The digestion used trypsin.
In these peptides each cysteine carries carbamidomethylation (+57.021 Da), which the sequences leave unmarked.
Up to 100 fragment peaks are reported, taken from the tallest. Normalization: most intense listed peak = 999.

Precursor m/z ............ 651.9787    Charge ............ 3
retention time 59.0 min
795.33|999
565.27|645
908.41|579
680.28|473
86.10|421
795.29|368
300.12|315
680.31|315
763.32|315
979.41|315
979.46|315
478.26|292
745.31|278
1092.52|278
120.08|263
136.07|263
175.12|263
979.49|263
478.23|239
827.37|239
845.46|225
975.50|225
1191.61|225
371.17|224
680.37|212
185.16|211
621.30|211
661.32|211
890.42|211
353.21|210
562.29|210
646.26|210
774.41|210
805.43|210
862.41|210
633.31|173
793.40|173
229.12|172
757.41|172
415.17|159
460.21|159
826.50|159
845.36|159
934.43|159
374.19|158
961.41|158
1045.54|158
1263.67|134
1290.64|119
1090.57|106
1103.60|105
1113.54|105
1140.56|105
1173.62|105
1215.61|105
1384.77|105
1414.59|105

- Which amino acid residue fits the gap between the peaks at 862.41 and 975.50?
  The gap comes to 113.09. The residue that fits is leucine or isoleucine (L/I), residue mass 113.08.

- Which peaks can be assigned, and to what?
  175.12: y(1), 478.23: y(4), 565.27: y(5), 680.28: y(6), 908.41: y(8), 1092.52: y(10), 1191.61: y(11), 1290.64: y(12), 763.32: b(7), 862.41: b(8), 975.50: b(9), 460.21: y(4)-H2O, 961.41: y(9)-H2O, 745.31: b(7)-H2O, 845.36: b(8)-NH3, 661.32: int. PSDYVV, 86.10: Imm-L/I, 136.07: Imm-Y

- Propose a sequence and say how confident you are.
  NSPSDYVVLAIDDSSTDR (prob. 99%)

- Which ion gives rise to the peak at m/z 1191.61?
  The m/z 1191.61 peak is y(11), meaning the last 11 residues (VLAIDDSSTDR), charge 1+.

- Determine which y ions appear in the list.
  y1, y4, y5, y6, y8, y10, y11 and y12.